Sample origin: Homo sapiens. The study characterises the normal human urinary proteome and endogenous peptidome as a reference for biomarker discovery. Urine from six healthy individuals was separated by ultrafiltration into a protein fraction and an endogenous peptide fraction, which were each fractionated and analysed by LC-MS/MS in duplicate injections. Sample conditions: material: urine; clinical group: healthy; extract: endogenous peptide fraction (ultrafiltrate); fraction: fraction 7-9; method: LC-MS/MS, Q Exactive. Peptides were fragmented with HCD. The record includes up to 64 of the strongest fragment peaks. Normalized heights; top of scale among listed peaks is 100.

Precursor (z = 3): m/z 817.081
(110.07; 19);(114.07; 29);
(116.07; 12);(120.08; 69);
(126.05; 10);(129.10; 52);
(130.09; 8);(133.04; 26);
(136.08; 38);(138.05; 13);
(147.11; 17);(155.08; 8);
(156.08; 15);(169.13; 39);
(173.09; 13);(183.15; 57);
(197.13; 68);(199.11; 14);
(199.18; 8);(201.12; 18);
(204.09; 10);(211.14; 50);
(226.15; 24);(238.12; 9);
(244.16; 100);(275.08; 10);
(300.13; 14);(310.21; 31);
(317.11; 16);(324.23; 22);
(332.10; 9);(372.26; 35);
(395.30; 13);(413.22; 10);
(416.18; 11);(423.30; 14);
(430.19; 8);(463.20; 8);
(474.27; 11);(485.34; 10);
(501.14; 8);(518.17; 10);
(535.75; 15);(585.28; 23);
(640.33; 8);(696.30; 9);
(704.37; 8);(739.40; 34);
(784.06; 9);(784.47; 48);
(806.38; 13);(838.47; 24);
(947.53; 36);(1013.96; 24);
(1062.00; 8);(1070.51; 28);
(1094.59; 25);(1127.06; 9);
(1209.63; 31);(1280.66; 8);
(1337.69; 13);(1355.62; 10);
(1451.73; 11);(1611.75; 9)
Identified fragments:
- 147.11: y1 +K
- 244.16: y2 +P
- 372.26: y3 +K
- 485.34: y4 +I
- 784.47: y7 +GNQ
- 947.53: y8 +Y
- 474.27: y8(2+)
- 1094.59: y9 +F
- 1209.63: y10 +D
- 1280.66: y11 +A
- 1337.69: y12 +G
- 1451.73: y13 +N
- 1611.75: y14 +C[Carbamidomethyl]
- 806.38: y14(2+)
- 1013.96: y18(2+)
- 1070.51: y19(2+) +I
- 1127.06: y20(2+) +I
- 197.13: b2 +VP
- 310.21: b3 +I
- 423.30: b4 +I
- 739.40: b7 +SND
- 838.47: b8 +V
- 1355.62: b13
- 129.10: y1-H2O
- 130.09: y1-NH3
- 226.15: y2-H2O
- 1062.00: y19-NH3(2+)
- 169.13: a2
- 395.30: a4
- 183.15: int. PI-CO
- 201.12: int. IS
- 211.14: int. PI
- 275.08: int. C[Carbamidomethyl]N
- 300.13: int. GNQ
- 317.11: int. SND
- 324.23: int. PII
- 332.10: int. C[Carbamidomethyl]NG
- 413.22: int. GNQI
- 416.18: int. SNDV
- 430.19: int. ISND
- 463.20: int. YGNQ
- 640.33: int. PIISND
- 120.08: immonium F
- 133.04: immonium C(cam)
- 136.08: immonium Y
Hits:
- VPIISNDVC[Carbamidomethyl]NGADFYGNQIKPK: 0.99
Modifications: carbamidomethylation on C9
Calculated monoisotopic mass: 2448.2107 Da
Matched intensity: 82%
Backbone bonds with an ion: 16 of 21
Protein match: Serine protease hepsin (HPN, P05981)
Protein's organism: Homo sapiens